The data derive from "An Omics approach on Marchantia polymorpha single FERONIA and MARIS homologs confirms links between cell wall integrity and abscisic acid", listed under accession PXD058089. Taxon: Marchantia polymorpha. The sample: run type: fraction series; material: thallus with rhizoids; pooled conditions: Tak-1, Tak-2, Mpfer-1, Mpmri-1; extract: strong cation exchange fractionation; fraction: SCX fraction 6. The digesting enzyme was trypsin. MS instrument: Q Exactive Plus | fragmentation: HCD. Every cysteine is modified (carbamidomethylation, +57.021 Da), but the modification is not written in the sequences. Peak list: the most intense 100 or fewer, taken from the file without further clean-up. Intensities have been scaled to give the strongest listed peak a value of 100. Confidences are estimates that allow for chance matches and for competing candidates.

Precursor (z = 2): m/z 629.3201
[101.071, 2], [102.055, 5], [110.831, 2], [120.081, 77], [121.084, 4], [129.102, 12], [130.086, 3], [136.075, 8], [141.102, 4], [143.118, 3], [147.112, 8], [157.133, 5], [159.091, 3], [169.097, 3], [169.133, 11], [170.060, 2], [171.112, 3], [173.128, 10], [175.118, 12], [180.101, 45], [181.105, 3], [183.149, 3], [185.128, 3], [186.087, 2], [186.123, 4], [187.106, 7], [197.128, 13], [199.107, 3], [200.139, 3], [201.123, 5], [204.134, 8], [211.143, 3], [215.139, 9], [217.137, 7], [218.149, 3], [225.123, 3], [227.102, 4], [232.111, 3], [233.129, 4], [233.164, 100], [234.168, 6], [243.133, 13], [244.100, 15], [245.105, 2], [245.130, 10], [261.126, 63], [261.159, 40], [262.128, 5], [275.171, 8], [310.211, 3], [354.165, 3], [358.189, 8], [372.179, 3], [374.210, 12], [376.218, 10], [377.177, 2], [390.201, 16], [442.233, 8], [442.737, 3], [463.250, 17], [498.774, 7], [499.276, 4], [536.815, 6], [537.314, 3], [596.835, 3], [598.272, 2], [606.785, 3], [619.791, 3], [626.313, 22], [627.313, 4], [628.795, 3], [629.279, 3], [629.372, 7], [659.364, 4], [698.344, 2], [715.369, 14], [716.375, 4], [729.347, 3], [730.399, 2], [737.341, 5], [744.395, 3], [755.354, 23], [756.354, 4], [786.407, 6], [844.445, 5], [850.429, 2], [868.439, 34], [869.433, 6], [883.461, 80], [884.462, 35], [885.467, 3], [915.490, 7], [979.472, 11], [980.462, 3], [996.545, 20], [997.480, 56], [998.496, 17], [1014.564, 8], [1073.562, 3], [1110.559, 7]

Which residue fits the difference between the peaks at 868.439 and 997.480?
Subtraction gives 129.041, which matches the residue mass of glutamate (E) (129.043).

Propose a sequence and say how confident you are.
- FLELEYSTAGK (firm)

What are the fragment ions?
102.055 (imm E) | 120.081 (imm F) | 121.084 (imm F M+1) | 129.102 (y1-H2O) | 130.086 (y1-NH3) | 136.075 (imm Y) | 147.112 (y1) | 186.123 (y2-H2O) | 187.106 (y2-NH3) | 204.134 (y2) | 215.139 (int LE-CO) | 225.123 (int LE-H2O) | 233.164 (a2) | 234.168 (a2 M+1) | 243.133 (int LE) | 261.159 (b2) | 275.171 (y3) | 354.165 (int ELE-H2O) | 372.179 (int ELE) | 376.218 (y4) | 390.201 (b3) | 463.250 (y5) | 626.313 (y6) | 627.313 (y6 M+1) | 737.341 (y7-H2O) | 755.354 (y7) | 756.354 (y7 M+1) | 850.429 (y8-H2O) | 868.439 (y8) | 979.472 (y9-H2O) | 980.462 (y9-NH3) | 997.480 (y9) | 1110.559 (y10)

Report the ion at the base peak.
That's a2 at m/z 233.164, in other words the first 2 residues (FL), charge 1+, minus CO.

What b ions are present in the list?
b2 and b3.

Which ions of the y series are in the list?
y1, y2, y3, y4, y5, y6, y7, y8, y9 and y10.

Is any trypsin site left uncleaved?
The peptide contains none.